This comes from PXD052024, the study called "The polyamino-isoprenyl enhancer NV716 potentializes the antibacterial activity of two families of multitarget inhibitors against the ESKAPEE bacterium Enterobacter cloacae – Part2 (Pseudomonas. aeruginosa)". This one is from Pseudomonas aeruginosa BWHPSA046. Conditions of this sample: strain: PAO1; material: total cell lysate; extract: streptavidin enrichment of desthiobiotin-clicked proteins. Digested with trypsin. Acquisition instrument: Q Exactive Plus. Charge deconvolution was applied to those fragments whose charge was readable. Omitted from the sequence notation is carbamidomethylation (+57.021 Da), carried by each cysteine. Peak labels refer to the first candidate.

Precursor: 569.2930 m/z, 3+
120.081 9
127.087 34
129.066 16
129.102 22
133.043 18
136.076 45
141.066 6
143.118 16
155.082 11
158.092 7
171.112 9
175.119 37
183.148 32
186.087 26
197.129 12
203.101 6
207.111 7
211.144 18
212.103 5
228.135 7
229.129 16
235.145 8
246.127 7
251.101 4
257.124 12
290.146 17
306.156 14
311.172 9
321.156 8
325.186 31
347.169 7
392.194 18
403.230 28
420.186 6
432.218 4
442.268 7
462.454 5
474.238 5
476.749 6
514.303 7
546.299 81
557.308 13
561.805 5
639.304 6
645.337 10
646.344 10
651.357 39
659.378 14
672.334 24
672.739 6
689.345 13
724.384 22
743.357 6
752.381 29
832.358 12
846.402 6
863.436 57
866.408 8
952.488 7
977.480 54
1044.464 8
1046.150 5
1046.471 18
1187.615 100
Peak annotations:
175.119	y1
514.303	y4
651.357	y5
863.436	y7
432.218	y7++
977.480	y8
1187.615	y10
129.066	b2
186.087	b3
257.124	b4
420.186	b5
846.402	y7-NH3
752.381	y13-NH3++
158.092	a3
229.129	a4
392.194	a5
183.148	internal-PI-CO
197.129	internal-VP
211.144	internal-PI
212.103	internal-NP
228.135	internal-IN
325.186	internal-PIN
136.076	Imm-Y
Peptide candidates:
#1 AGGAYVPINPDHPLER	99%
Modifications: none
Molecular formula: C76H116N22O23
Calculated mass: 1704.8584 Da
Intensity explained: 53%
Neutral mass: 1704.857 Da
Residues whose order the peaks leave open: A1-G2, P7-I8, P10-D11, P13-E15